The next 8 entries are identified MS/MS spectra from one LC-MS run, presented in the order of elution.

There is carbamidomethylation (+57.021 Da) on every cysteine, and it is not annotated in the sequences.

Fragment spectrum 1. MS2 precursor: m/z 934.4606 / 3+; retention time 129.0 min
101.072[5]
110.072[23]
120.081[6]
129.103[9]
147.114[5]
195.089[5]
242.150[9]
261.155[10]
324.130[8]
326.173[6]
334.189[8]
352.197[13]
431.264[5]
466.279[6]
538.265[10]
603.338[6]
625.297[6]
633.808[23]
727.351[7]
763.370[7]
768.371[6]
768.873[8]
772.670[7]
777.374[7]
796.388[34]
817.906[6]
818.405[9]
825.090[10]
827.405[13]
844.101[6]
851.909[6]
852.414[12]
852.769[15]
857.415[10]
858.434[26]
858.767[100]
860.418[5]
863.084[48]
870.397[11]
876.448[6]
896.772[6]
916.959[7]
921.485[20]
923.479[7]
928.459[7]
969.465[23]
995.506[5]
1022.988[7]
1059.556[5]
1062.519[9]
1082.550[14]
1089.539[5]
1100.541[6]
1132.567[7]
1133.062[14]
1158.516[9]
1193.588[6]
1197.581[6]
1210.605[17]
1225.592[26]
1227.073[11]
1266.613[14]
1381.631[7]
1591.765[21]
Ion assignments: 101.072 = immonium Q, 110.072 = immonium H, 120.081 = immonium F, 129.103 = y1-H2O, 147.114 = y1, 195.089 = int HG, 242.150 = int LQ, 324.130 = int HGE, 326.173 = int PLD, 334.189 = b3-H2O, 352.197 = b3, 466.279 = y3, 538.265 = b5, 603.338 = y4, 625.297 = b6, 633.808 = y10++, 763.370 = y5, 796.388 = y13++, 851.909 = y14-NH3++, 860.418 = y14++, 863.084 = y23+++, 870.397 = b9, 876.448 = y6, 896.772 = y24+++, 916.959 = y15++, 928.459 = precursor-H2O+++, 969.465 = b10, 1062.519 = y8, 1082.550 = b11, 1132.567 = y20++, 1133.062 = y20++ iso1, 1193.588 = b12-NH3, 1210.605 = b12, 1225.592 = y22++, 1266.613 = y10, 1381.631 = y11, 1591.765 = y13
Ranked matches:
#1 LTHGESSTGVLQPLDGFGELCHRYK, 0.99

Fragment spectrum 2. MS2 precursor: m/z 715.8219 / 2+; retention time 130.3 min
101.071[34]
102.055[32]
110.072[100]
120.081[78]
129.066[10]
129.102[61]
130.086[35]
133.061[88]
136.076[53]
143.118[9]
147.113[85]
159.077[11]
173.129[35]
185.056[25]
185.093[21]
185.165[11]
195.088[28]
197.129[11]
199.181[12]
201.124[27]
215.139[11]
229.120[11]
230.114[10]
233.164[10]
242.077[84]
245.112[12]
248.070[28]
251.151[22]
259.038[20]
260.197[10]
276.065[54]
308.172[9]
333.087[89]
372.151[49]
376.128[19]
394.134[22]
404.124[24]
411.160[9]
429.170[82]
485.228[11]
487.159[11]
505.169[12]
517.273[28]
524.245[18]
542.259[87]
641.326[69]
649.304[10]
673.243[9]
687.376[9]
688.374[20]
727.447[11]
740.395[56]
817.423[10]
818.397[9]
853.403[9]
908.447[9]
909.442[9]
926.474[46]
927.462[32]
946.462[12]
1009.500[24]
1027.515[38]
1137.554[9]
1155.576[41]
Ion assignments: 101.071 = int GA-CO, 102.055 = immonium E, 110.072 = immonium H, 129.066 = int GA, 195.088 = int GH, 230.114 = int GAT, 248.070 = a2, 276.065 = b2, 308.172 = int LGH, 333.087 = b3, 372.151 = y3, 376.128 = a4, 404.124 = b4, 411.160 = y4-H2O, 429.170 = y4, 487.159 = b5-H2O, 505.169 = b5, 524.245 = y5-H2O, 542.259 = y5, 641.326 = y6, 649.304 = y12-H2O++, 673.243 = b6-H2O, 740.395 = y7, 926.474 = y8, 1027.515 = y9, 1155.576 = y11
Ranked matches:
#1 DCGATWVVLGHSE, 0.99

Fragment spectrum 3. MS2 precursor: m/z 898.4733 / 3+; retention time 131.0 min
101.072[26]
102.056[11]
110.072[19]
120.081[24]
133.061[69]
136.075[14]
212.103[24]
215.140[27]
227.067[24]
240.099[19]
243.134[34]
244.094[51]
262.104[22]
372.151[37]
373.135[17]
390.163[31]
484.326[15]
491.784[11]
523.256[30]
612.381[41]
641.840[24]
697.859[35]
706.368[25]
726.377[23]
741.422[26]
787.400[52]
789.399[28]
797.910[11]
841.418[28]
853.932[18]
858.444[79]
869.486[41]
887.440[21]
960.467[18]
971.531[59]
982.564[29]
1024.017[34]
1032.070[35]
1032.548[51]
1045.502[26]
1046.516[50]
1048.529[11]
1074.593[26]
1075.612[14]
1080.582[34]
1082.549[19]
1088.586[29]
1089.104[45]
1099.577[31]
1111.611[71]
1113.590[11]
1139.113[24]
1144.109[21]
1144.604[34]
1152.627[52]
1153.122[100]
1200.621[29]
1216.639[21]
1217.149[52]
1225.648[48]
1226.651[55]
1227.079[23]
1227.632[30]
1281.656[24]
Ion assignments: 101.072 = immonium Q, 102.056 = immonium E, 133.061 = y1, 212.103 = int PN, 215.140 = int TL, 243.134 = int LE, 244.094 = y2-H2O, 262.104 = y2, 372.151 = y3-H2O, 373.135 = y3-NH3, 390.163 = y3, 484.326 = b4, 491.784 = b8++, 612.381 = b5, 641.840 = b11++, 697.859 = y12-NH3++, 706.368 = y12++, 726.377 = y13-NH3++, 741.422 = b6, 787.400 = y6, 789.399 = b14-NH3++, 797.910 = b14++, 841.418 = y7-NH3, 858.444 = y7, 869.486 = b7, 971.531 = y8, 982.564 = b8, 1032.070 = b18++, 1082.549 = y9-NH3, 1088.586 = b19++, 1099.577 = y9, 1111.611 = b9, 1144.109 = b20-NH3++, 1144.604 = b20-NH3++ iso1, 1152.627 = b20++, 1153.122 = b20++ iso1, 1200.621 = y10, 1216.639 = b21++, 1217.149 = b21++ iso1, 1225.648 = b10, 1226.651 = b10 iso1, 1281.656 = y22-H2O++
Ranked matches:
#1 IRTLQEQLENGPNTQLARLQQEN, 0.99

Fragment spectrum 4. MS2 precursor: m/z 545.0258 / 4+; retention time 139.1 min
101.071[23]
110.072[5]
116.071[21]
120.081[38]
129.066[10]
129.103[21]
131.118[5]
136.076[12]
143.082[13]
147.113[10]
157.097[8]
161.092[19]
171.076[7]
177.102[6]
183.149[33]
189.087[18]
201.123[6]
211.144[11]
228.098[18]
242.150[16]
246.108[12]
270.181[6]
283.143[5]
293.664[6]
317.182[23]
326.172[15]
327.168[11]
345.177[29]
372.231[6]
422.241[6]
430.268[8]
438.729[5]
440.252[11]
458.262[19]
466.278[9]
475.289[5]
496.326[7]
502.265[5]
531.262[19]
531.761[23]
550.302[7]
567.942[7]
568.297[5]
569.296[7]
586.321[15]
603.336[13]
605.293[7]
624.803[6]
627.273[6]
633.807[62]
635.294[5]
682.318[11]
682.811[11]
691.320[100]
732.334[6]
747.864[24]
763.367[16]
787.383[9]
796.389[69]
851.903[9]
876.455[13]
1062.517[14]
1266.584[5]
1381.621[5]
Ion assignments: 101.071 = immonium Q, 110.072 = immonium H, 120.081 = immonium F, 129.103 = y1-H2O, 136.076 = immonium Y, 147.113 = y1, 157.097 = int GV, 161.092 = a2, 171.076 = b2-H2O, 183.149 = int PL-CO, 189.087 = b2, 211.144 = int PL, 228.098 = b3-H2O, 242.150 = int LQ, 246.108 = b3, 270.181 = int GVL, 317.182 = a4, 326.172 = int PLD, 327.168 = b4-H2O, 345.177 = b4, 430.268 = a5, 438.729 = y6++, 440.252 = b5-H2O, 458.262 = b5, 466.278 = y3, 531.262 = y13+++, 531.761 = y8++, 569.296 = b6-NH3, 586.321 = b6, 603.336 = y4, 605.293 = y9++, 624.803 = y10-H2O++, 633.807 = y10++, 682.318 = y11-H2O++, 682.811 = y11-NH3++, 691.320 = y11++, 747.864 = y12++, 763.367 = y5, 787.383 = y13-H2O++, 796.389 = y13++, 851.903 = y14-NH3++, 876.455 = y6, 1062.517 = y8, 1381.621 = y11
Ranked matches:
#1 STGVLQPLDGFGELCHRYK, 0.99

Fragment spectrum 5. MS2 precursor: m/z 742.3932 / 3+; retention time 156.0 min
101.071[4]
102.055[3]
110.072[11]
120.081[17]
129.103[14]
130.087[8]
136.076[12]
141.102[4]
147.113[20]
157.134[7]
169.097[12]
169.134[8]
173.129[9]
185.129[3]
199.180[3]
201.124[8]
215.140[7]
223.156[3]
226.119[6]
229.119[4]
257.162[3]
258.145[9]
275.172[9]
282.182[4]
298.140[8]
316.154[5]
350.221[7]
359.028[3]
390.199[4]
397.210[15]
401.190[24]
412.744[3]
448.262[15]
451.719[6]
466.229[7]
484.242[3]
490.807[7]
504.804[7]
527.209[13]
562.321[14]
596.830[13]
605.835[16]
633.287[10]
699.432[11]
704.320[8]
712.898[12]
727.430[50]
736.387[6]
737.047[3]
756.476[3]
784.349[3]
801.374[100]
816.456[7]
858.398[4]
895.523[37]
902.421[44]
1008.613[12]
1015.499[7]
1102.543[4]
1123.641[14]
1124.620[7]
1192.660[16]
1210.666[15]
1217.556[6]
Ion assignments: 101.071 = immonium Q, 102.055 = immonium E, 129.103 = y1-H2O, 130.087 = y1-NH3, 141.102 = int PA-CO, 147.113 = y1, 157.134 = a2, 169.097 = int PA, 173.129 = int SL-CO, 185.129 = b2, 201.124 = int SL, 215.140 = int LT, 229.119 = int LD, 257.162 = y2-H2O, 258.145 = y2-NH3, 275.172 = y2, 282.182 = int IPA, 390.199 = y3, 397.210 = int PALD, 401.190 = y7++, 412.744 = b7++, 448.262 = b8++, 451.719 = y8++, 484.242 = int PALDS, 504.804 = b9++, 527.209 = int PANED, 562.321 = b10++, 596.830 = b11-H2O++, 605.835 = b11++, 633.287 = y5, 699.432 = a6, 704.320 = y6, 712.898 = b13++, 727.430 = b6, 736.387 = precursor-H2O+++, 784.349 = y7-NH3, 801.374 = y7, 895.523 = b8, 902.421 = y8, 1008.613 = b9, 1015.499 = y9, 1102.543 = y10, 1123.641 = b10, 1192.660 = b11-H2O, 1210.666 = b11, 1217.556 = y11
Ranked matches:
#1 ALLRCIPALDSLTPANEDQK, 0.99

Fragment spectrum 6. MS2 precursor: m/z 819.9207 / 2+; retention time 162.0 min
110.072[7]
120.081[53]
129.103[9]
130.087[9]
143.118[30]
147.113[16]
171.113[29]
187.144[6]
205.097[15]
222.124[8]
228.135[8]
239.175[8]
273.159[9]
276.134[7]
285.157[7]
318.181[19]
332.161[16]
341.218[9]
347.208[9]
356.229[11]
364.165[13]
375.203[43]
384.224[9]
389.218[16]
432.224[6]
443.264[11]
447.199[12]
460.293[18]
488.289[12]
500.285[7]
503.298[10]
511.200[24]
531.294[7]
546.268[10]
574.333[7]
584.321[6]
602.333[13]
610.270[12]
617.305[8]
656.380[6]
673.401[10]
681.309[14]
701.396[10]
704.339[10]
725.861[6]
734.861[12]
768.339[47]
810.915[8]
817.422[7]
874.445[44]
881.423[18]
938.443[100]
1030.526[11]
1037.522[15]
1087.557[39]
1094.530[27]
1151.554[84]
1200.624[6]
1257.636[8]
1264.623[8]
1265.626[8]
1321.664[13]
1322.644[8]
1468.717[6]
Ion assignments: 120.081 = immonium F, 129.103 = y1-H2O, 130.087 = y1-NH3, 143.118 = a2, 147.113 = y1, 171.113 = b2, 205.097 = int FG, 228.135 = int GLG, 285.157 = int GLGG, 318.181 = b3, 347.208 = a4, 364.165 = y3, 375.203 = b4, 447.199 = y4-CH4SO, 460.293 = a5, 488.289 = b5, 511.200 = y4, 546.268 = y5-CH4SO, 574.333 = a7, 584.321 = b7-H2O, 602.333 = b7, 610.270 = y5, 617.305 = y6-CH4SO, 673.401 = a8, 681.309 = y6, 701.396 = b8, 704.339 = y7-CH4SO, 725.861 = y15-H2O++, 734.861 = y15++, 768.339 = y7, 810.915 = precursor-H2O++, 817.422 = y8-CH4SO, 874.445 = y9-CH4SO, 881.423 = y8, 938.443 = y9, 1037.522 = y10, 1087.557 = y12-CH4SO, 1094.530 = y11, 1151.554 = y12, 1321.664 = y14, 1468.717 = y15
Ranked matches:
#1 AVFGLGGVGLSAVM(+15.99)GCK, 0.99

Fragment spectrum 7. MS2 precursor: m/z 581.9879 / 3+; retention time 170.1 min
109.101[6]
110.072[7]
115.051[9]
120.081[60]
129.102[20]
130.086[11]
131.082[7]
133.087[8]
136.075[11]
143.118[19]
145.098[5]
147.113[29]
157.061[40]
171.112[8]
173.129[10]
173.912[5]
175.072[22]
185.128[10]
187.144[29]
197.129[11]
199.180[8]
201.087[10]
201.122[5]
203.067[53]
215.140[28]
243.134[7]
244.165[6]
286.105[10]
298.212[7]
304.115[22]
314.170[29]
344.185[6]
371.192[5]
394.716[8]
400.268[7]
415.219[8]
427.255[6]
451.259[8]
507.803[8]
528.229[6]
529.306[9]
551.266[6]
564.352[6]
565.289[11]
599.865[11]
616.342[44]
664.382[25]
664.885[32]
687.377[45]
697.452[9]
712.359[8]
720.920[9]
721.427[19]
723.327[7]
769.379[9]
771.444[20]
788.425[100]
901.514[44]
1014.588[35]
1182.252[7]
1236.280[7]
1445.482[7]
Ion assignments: 129.102 = y1-H2O, 130.086 = y1-NH3, 147.113 = y1, 175.072 = a2, 185.128 = int AL, 187.144 = int TL-CO, 197.129 = int TL-H2O, 201.087 = int EA, 203.067 = b2, 215.140 = int TL, 243.134 = int LE, 244.165 = y2, 286.105 = b3-H2O, 298.212 = int ALL, 304.115 = b3, 314.170 = int LEA, 344.185 = int TLE, 394.716 = y7++, 400.268 = y3, 415.219 = int TLEA, 427.255 = int LEAL, 451.259 = y8++, 507.803 = y9++, 528.229 = b5-H2O, 529.306 = y4, 564.352 = y10++, 599.865 = y11++, 616.342 = y5, 664.382 = y12++, 664.885 = y12++ iso1, 687.377 = y6, 712.359 = b7-H2O, 720.920 = y13++, 771.444 = y14++, 788.425 = y7, 901.514 = y8, 1014.588 = y9
Ranked matches:
#1 SDTLEALLLTASERPK, 0.99

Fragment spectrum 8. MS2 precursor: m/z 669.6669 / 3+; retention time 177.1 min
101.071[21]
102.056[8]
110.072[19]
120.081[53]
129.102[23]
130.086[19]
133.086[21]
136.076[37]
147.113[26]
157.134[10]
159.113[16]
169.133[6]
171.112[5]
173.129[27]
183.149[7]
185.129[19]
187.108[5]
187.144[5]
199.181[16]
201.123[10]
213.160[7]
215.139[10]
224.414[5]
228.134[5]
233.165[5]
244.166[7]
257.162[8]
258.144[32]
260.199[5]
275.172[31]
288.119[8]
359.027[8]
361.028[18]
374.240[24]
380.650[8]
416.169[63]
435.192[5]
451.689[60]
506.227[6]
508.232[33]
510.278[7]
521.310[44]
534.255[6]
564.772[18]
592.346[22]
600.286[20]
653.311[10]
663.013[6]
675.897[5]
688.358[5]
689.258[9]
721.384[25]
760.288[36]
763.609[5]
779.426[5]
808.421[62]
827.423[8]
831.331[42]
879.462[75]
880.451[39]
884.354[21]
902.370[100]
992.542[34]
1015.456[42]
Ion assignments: 101.071 = immonium Q, 102.056 = immonium E, 120.081 = immonium F, 129.102 = y1-H2O, 130.086 = y1-NH3, 147.113 = y1, 157.134 = int AI-CO, 185.129 = int AI, 228.134 = int VQ, 257.162 = y2-H2O, 258.144 = y2-NH3, 275.172 = y2, 288.119 = int ASE, 374.240 = y3, 521.310 = y4, 592.346 = y5, 689.258 = b7, 721.384 = y6, 760.288 = b8, 808.421 = y7, 831.331 = b9, 879.462 = y8, 884.354 = b10-H2O, 902.370 = b10, 992.542 = y9, 1015.456 = b11
Ranked matches:
#1 CPTSDGAAAAILASEAFVQK, 0.98

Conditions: Sample source (organism): Homo sapiens. Ions fragmented via HCD.